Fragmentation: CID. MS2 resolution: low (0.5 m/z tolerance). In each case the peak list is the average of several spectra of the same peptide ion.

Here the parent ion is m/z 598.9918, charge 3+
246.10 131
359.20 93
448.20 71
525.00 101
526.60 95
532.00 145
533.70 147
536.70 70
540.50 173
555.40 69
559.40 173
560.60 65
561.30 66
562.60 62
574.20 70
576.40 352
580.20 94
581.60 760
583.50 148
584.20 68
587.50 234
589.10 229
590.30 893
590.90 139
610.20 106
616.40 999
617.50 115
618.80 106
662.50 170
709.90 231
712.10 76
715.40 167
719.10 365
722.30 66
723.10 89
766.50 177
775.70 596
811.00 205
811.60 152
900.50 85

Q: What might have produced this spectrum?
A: SHWAQITAGQVGSLLAR [secure]

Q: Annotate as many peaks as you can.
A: {"y6+": 616.40, "b11++": 590.30, "b15++": 775.70, "b14++": 719.10, "b14-H2O++": 709.90, "b16++": 811.00, "b15-H2O++": 766.50, "y5+": 559.40, "b13++": 662.50, "y7+": 715.40, "y2+": 246.10, "y6+ iso1": 617.50, "b5+": 610.20, "b12++": 618.80, "y3+": 359.20, "y9+": 900.50, "b8++": 448.20, "y11++": 536.70, "y5+ iso1": 560.60}

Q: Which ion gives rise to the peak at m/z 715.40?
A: mz=715.40; ion=y7+; description=the last 7 residues (VGSLLAR), charge 1+

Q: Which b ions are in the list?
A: b5, b8, b11, b12, b13, b14, b15 and b16.